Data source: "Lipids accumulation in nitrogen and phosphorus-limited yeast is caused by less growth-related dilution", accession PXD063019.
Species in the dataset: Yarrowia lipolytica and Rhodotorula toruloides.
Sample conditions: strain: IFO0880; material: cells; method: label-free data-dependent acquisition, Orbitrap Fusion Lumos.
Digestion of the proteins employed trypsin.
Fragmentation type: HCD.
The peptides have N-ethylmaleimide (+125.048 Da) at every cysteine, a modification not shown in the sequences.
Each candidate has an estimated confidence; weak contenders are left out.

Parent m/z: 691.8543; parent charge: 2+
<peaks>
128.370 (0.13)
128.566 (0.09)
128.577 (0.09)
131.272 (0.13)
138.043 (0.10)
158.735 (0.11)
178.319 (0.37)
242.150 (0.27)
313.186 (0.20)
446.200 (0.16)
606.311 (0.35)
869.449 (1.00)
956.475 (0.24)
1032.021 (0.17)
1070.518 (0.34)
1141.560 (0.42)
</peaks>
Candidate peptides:
* LQANSPAGPSSTPR | very likely, 90%
Mods: none
Calculated monoisotopic mass: 1381.6950 Da
Mass error: -0.7 ppm
Matched intensity: 59%
Bonds covered: 4 of 13
Measured neutral mass: 1381.694 Da
Cleavage: one end was not made by the enzyme
Stretches of unproven order: L1-Q2, P6-R14
What each peak is: 242.150 is b2; 313.186 is b3; 869.449 is y9; 956.475 is y10; 1070.518 is y11; 1141.560 is y12